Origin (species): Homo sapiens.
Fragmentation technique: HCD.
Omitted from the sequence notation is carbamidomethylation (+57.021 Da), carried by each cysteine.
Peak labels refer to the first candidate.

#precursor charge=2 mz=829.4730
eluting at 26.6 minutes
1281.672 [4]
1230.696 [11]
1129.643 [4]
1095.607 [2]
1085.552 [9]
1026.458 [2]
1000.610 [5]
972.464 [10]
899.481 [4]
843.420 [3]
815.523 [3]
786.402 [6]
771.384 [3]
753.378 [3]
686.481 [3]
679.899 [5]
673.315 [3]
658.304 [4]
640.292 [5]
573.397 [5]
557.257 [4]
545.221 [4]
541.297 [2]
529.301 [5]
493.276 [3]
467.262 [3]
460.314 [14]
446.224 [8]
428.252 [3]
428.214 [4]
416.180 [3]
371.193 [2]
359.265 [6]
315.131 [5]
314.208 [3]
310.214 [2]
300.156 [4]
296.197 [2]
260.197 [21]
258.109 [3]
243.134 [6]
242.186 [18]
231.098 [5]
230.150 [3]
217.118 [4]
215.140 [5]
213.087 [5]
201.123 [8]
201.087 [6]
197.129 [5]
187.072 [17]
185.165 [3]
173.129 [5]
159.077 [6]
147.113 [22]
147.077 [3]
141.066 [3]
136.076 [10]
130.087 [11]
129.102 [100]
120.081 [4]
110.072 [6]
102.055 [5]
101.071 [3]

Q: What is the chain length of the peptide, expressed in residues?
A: Its length is 15 residues.

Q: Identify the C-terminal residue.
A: K (lysine).

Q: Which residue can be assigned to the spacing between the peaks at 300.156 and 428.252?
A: Gap: 128.096 | Match: lysine (K) | Residue mass: 128.095

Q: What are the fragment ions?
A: y1 (147.113), y2 (260.197), y3 (359.265), y4 (460.314), y5 (573.397), y6 (686.481), y7 (815.523), y9 (1000.610), y10 (1129.643), y11 (1230.696), y12^2 (679.899), b2 (187.072), b3 (300.156), b4 (428.252), b5 (529.301), b8 (843.420), b9 (972.464), b10 (1085.552), y1-18 (129.102), y1-17 (130.087), y2-18 (242.186), b12-18 (1281.672), a2 (159.077), int(ITV-18) (296.197), int(ITV) (314.208), int(EGQ) (315.131), int(QEL) (371.193), int(TEGQ) (416.180), int(GQEL) (428.214), immonium Q (101.071), immonium E (102.055)

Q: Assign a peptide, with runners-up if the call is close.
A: GEIKTEGQELITVIK
How sure: 99%

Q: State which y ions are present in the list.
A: y1, y2, y3, y4, y5, y6, y7, y9, y10, y11 and y12.

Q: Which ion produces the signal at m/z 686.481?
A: m/z 686.481: y6, the last 6 residues (LITVIK), charge 1+.

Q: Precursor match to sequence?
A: Against the calculated m/z of 829.4722, the error is +1.0 ppm.